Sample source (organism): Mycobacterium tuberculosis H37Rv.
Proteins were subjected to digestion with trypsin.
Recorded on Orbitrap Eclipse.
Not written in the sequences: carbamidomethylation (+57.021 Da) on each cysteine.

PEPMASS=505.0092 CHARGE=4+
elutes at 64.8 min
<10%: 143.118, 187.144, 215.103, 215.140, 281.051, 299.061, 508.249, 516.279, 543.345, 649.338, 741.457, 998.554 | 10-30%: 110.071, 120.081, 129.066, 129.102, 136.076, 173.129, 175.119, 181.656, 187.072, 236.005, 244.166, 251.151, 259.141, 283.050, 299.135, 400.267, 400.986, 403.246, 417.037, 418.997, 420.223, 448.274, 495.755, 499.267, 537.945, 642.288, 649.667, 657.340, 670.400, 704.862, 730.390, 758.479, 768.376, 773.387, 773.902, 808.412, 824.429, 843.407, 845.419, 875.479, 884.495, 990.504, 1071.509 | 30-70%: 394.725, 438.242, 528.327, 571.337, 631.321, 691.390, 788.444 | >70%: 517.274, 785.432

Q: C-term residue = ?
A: The residue is lysine (K).

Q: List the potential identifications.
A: AGEITHFTGIDSPYQRPK, 99%

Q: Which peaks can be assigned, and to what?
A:
110.071  immonium H
120.081  immonium F
129.066  b2
129.102  y1-H2O
136.076  immonium Y
244.166  y2
394.725  y6++
400.267  y3
438.242  y7++
495.755  y8++
499.267  internal ITHF
528.327  y4
649.338  y17+++
649.667  y17+++ iso1
691.390  y5
704.862  y12++
788.444  y6
875.479  y7
990.504  y8
Further peaks fit a co-eluting peptide: RVFPAVDVNPSGTR (3+, m/z 505.61): y1 175.119, b3 403.246, y4 420.223, y5 517.274, b5 571.337, y6 631.321, y7 730.390, b7 785.432, y8 845.419, b8 884.495